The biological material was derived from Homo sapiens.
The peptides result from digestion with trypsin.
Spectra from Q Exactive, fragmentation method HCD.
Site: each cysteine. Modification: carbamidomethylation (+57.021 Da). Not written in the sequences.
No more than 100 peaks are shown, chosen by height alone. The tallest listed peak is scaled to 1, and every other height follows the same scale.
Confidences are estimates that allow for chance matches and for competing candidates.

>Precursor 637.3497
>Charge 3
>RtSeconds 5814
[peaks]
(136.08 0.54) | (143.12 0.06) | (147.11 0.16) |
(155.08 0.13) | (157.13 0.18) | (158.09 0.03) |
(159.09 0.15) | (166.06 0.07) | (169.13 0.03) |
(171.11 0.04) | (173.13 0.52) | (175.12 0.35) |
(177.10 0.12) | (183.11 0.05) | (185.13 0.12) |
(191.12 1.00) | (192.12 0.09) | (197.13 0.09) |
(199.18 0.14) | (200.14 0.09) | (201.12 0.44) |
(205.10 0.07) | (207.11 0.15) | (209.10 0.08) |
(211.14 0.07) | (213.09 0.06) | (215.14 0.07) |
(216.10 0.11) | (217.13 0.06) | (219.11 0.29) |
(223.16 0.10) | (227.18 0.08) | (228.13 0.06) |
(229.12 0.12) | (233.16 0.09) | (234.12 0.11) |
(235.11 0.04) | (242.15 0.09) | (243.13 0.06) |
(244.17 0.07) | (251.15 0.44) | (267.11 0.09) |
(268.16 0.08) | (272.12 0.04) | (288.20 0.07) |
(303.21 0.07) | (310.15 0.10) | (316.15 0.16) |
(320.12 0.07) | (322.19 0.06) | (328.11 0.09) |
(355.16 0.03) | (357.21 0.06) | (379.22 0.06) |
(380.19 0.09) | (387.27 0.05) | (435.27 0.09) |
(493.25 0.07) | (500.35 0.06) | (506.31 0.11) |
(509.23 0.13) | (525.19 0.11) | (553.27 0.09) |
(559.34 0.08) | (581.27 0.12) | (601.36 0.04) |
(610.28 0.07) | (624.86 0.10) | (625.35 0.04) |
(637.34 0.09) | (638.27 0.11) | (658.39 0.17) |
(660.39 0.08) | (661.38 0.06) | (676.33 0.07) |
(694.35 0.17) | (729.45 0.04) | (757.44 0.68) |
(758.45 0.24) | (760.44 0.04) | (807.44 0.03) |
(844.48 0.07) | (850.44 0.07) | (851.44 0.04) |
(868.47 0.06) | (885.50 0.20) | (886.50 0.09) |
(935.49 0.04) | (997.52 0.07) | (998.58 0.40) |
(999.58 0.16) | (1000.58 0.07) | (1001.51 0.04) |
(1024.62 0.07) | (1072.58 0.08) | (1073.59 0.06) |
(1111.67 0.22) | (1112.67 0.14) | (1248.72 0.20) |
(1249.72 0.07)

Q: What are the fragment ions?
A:
ion	m/z
y1	175.12
y2	288.20
y3	387.27
y4	500.35
y5	660.39
y6	757.44
y6++	379.22
y7	885.50
y8	998.58
y9	1111.67
y10	1248.72
y10++	624.86
y13++	760.44
b2	219.11
b16++	868.47
y1-NH3	158.09
y5-NH3++	322.19
a2	191.12
int GDV	272.12
int TAH	310.15
int DVT	316.15
int FGD	320.12
int AHLL	435.27
a2 M+1	192.12
y6 M+1	758.45
y7 M+1	886.50
y8 M+1	999.58
y8 M+2	1000.58
y9 M+1	1112.67
y10 M+1	1249.72

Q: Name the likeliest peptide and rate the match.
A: AFGDVTAHLLQPCLVLR
Assignment confidence: high, 99%

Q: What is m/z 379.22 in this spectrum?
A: m/z 379.22 corresponds to y6++, i.e. the last 6 residues (PCLVLR), charge 2+.